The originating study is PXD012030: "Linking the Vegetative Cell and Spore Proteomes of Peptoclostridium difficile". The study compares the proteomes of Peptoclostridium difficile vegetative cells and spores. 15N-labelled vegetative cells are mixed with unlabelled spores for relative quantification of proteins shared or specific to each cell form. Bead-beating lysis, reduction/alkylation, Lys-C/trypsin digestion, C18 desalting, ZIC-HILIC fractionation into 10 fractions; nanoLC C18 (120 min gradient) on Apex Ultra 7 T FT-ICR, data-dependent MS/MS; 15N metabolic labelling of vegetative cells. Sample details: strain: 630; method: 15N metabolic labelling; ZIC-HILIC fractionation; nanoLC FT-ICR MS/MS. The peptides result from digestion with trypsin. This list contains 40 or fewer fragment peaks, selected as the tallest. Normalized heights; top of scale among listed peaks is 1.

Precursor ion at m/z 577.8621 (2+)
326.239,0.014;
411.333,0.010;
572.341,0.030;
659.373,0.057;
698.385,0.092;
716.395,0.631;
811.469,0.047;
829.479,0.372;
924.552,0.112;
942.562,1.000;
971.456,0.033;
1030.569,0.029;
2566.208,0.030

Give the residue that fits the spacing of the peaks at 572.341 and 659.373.
They sit 87.032 apart, and that matches serine (S) (residue mass 87.032).

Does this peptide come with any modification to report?
Negative.

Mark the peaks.
572.341,y5
659.373,y6
698.385,y7-H2O
716.395,y7
811.469,y8-H2O
829.479,y8
924.552,y9-H2O
942.562,y9

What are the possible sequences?
VILLGSPTINK, almost certain

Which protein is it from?
Anaerobic nitric oxide reductase flavorubredoxin (FlRd) (FlavoRb) (norV, Q18B19), residues 306 to 316.